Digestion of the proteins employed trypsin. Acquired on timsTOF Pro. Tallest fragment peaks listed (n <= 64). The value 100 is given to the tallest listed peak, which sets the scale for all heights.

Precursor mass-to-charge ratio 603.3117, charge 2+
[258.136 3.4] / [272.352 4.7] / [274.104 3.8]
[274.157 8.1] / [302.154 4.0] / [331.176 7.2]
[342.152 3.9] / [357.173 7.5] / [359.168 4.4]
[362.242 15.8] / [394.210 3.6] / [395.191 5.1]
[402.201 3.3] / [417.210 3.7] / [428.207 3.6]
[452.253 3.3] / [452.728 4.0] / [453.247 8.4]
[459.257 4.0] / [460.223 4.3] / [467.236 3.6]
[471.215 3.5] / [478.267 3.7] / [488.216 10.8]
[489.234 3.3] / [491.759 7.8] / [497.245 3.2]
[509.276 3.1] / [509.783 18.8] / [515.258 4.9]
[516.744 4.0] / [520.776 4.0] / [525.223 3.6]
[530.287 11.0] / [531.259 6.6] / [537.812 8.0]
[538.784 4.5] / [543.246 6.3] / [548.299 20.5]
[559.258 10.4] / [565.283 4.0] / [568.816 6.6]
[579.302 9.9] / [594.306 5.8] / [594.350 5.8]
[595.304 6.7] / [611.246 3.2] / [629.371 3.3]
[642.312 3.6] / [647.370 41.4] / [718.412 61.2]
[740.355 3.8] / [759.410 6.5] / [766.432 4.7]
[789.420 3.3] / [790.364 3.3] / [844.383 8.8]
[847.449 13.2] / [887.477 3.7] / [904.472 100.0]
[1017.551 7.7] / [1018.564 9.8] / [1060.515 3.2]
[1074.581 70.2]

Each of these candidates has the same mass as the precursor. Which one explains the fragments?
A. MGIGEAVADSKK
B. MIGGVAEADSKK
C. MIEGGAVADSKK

MGIGEAVADSKK, option A.

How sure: confident
Ion assignments: 362.242 (y3), 548.299 (y5), 647.370 (y6), 718.412 (y7), 847.449 (y8), 904.472 (y9), 1017.551 (y10), 509.276 (y10 2+), 1074.581 (y11), 302.154 (b3), 359.168 (b4), 488.216 (b5), 559.258 (b6), 844.383 (b9), 459.257 (y4-H2O), 530.287 (y5-H2O), 629.371 (y6-H2O), 274.157 (a3), 460.223 (a5), 531.259 (a6), 594.306 (parent-H2O 2+), 274.104 (int(ADS)), 357.173 (int(GIGE))